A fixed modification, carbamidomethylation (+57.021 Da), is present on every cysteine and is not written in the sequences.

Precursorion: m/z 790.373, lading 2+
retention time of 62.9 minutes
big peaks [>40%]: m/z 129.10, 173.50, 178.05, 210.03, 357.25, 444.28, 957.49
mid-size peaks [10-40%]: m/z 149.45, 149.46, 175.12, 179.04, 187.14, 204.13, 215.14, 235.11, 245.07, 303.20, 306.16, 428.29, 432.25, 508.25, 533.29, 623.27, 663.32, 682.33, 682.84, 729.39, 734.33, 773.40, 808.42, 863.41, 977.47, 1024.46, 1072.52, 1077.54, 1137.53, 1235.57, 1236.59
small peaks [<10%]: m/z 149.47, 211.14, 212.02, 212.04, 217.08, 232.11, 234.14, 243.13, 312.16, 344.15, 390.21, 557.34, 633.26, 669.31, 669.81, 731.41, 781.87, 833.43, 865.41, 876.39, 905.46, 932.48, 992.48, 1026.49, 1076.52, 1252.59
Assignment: SEKYDPMPLESQR
Estimated confidence: secure
Molecular formula: C67H106N18O24S
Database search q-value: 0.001
From protein: 1-phosphatidylinositol 4,5-bisphosphate phosphodiesterase gamma-2 (Plcg2, Q8CIH5)
Location: 1045-1057
Precursor neutral mass: 1578.731 Da
Labelled peaks: y8 at 957.49, b5 at 623.27, y6 at 729.39, y9 at 1072.52, b4 at 508.25, y10 at 1235.57, y1 at 175.12, y11²⁺ at 682.33, b2 at 217.08, y3 at 390.21, precursor-NH3²⁺ at 781.87

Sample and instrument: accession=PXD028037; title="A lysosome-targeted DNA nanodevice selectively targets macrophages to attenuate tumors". The origin of the sample is Mus musculus. Digest: trypsin. Mass spectrometer Orbitrap Fusion Lumos, fragmentation HCD.